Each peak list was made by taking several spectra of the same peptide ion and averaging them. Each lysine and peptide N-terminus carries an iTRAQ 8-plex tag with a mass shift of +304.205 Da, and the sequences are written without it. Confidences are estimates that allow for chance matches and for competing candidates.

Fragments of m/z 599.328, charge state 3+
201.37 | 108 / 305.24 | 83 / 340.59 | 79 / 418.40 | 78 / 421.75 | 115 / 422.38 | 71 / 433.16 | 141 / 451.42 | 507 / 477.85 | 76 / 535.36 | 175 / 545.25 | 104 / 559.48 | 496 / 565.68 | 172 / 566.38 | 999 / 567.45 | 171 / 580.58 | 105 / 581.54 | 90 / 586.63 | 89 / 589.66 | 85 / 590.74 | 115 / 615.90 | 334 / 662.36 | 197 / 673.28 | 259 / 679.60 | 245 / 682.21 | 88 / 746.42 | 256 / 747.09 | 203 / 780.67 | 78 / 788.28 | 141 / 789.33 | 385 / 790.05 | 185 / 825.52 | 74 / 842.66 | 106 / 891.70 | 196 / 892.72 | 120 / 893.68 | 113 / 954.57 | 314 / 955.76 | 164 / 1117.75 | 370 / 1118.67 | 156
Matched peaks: {"451.42": "y1 +K", "566.38": "y2 +D", "679.60": "y3 +L", "340.59": "y3++", "842.66": "y4 +Y", "421.75": "y4++", "433.16": "b1 +Q", "662.36": "b4 +AGT", "825.52": "b5 +Y", "954.57": "b6 +E", "1117.75": "b7 +Y", "559.48": "b7++", "615.90": "b8++ +L", "673.28": "b9++ or y9-H2O++", "567.45": "y2 iso1", "955.76": "b6 iso1", "1118.67": "b7 iso1"}
Top hit: QAGTYEYLDK
Certainty: 0.99
Modifications: only the fixed ones
Theoretical neutral mass: 1794.9613 Da
Matched intensity: 60%
Bond coverage: 7 of 9
Protein: Glutamate-1-semialdehyde 2,1-aminomutase 1, chloroplastic (GSA1, P42799)
Protein's organism: Arabidopsis thaliana

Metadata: The specimen is from Arabidopsis thaliana. Tandem mass spectra were obtained by CID. Expect fragment mass errors of up to 0.5 m/z.